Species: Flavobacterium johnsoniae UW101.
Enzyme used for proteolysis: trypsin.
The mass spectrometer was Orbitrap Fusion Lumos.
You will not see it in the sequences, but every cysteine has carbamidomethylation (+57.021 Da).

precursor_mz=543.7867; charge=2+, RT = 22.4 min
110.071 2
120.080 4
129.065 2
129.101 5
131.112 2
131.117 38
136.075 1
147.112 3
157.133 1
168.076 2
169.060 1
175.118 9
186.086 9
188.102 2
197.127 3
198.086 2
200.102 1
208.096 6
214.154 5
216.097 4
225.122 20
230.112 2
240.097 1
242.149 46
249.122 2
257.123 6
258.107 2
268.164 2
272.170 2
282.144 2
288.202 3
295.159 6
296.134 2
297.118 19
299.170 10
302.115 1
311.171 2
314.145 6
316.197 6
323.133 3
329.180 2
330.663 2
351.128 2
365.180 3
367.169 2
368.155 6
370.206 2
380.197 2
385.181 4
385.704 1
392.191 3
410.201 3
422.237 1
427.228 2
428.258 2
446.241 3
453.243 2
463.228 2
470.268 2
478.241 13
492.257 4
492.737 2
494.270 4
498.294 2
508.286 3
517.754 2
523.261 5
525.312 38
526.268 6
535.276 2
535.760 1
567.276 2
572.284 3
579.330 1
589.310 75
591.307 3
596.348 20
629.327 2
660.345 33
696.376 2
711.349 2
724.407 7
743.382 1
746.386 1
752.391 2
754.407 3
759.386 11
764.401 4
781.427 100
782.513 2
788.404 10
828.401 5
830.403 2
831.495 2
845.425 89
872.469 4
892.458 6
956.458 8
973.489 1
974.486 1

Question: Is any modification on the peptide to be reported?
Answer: Yes. Mods: oxidation on M8.

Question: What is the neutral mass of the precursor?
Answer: Subtract 1.00728 from the m/z and multiply the result by 2: 1085.559 Da.

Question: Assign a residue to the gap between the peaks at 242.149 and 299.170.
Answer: Taking the difference yields 57.021, in agreement with glycine (G), residue mass 57.021.

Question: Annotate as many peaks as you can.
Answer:
- y1, 175.12
- internal-QG, 186.09
- internal-QA, 200.10
- a2, 214.15
- b2-NH3, 225.12
- b2, 242.15
- internal-GQA, 257.12
- b3-NH3, 282.14
- y2, 288.20
- y5^2, 295.16
- b3, 299.17
- internal-PGM[+15.9949], 302.12
- internal-QGQ, 314.15
- internal-QGQA, 385.18
- b4-NH3, 410.20
- b4, 427.23
- y4-CH4SO, 428.26
- y4, 492.26
- y5-CH4SO, 525.31
- p-NH3^2, 535.28
- y5-NH3, 572.28
- y5, 589.31
- y6-CH4SO, 596.35
- y6, 660.35
- y7-CH4SO, 724.41
- y8-CH4SO, 781.43
- y7, 788.40
- y8-NH3, 828.40
- y8, 845.43
- y9-NH3, 956.46
- y9, 973.49
- y9 13C, 974.49

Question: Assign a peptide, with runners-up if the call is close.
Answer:
- LQGQAPGM[+15.9949]LR 99%
Probably mixed in: NTIVHSFNR/2 at m/z 544.28, with b2 216.10, b3 329.18, y4 523.26, y6 759.39, y7 872.47